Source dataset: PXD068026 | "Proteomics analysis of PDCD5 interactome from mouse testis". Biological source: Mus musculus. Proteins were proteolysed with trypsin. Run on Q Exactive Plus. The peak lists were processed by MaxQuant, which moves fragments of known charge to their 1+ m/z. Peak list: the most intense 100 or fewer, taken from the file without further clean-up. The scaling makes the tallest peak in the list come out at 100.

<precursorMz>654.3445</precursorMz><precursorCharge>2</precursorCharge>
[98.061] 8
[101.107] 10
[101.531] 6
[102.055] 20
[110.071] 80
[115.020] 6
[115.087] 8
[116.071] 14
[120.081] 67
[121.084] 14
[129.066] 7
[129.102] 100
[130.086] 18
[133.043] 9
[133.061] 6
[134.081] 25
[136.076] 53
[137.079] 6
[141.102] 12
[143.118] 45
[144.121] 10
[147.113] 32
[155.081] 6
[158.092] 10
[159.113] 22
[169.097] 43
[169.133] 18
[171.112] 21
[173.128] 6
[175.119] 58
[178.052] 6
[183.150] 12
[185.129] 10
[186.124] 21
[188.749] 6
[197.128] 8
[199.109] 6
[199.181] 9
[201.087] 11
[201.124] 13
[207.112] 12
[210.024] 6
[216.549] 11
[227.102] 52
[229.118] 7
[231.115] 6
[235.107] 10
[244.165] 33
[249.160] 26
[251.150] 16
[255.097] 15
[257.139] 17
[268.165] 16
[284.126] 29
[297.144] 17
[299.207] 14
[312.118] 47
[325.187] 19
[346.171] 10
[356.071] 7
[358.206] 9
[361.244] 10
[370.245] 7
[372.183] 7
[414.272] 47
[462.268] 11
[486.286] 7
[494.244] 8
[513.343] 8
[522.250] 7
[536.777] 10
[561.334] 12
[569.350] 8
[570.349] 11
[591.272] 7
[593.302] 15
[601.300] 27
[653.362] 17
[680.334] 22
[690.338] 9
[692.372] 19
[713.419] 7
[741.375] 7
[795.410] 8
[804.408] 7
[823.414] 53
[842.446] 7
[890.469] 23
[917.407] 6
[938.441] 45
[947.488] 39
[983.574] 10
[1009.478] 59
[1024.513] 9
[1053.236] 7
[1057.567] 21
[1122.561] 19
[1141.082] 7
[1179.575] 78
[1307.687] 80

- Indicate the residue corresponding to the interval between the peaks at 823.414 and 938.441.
  The interval measures 115.027 and matches aspartate (D), residue mass 115.027.

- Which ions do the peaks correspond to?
  1179.575 [y11], 1009.478 [y9], 175.119 [y1], 823.414 [y7], 938.441 [y8], 169.097 [b2-17], 186.124 [b2], 1122.561 [y10], 692.372 [y6], 299.207 [b3], 561.334 [y5], 462.268 [y4], 158.092 [y1-17], 101.107 [a1], 358.206 [y3-17], 370.245 [b4]

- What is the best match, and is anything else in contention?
  1. KGIADMMVSSIR | very strong

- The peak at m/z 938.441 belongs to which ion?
  The ion y8 accounts for m/z 938.441: the last 8 residues (DMMVSSIR), charge 1+.

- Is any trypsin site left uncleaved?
  The number of missed sites is 1: after K1.